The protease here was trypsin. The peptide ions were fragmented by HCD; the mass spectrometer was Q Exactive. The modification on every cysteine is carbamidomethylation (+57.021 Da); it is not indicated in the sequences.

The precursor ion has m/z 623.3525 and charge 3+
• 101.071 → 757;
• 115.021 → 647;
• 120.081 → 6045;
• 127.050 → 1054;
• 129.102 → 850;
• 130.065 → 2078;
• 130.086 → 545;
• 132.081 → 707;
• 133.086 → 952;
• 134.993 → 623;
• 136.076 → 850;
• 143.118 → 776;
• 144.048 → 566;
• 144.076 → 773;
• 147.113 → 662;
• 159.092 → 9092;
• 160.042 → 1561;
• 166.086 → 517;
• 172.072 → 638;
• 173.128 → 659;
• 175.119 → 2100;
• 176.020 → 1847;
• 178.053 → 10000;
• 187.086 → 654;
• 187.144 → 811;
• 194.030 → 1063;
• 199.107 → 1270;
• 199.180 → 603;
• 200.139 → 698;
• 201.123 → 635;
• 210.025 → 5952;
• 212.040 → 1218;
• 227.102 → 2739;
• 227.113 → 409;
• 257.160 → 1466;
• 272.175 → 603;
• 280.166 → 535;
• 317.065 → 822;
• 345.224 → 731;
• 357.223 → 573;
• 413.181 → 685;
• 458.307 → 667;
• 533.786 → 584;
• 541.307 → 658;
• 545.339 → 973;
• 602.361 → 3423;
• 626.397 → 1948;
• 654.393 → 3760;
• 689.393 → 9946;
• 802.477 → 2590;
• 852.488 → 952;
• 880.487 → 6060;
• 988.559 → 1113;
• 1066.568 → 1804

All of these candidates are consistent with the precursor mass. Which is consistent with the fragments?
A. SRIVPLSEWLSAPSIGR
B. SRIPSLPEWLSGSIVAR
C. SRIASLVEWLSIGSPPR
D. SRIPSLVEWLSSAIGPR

Candidate B: SRIPSLPEWLSGSIVAR. Matches among the b and y ions: 3 for A, 14 for B, 3 for C and 6 for D.

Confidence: 99%
Marked peaks:
imm(W)	159.09
internal-SL-CO	173.13
y1	175.12
internal-PE-CO	199.11
internal-SL	201.12
internal-PE	227.10
b2-NH3	227.11
y3	345.22
b3	357.22
internal-PEW	413.18
y4	458.31
b9++	533.79
b5	541.31
y5	545.34
y6	602.36
a6	626.40
b6	654.39
y7	689.39
y8	802.48
a8	852.49
b8	880.49
y9	988.56
b9	1066.57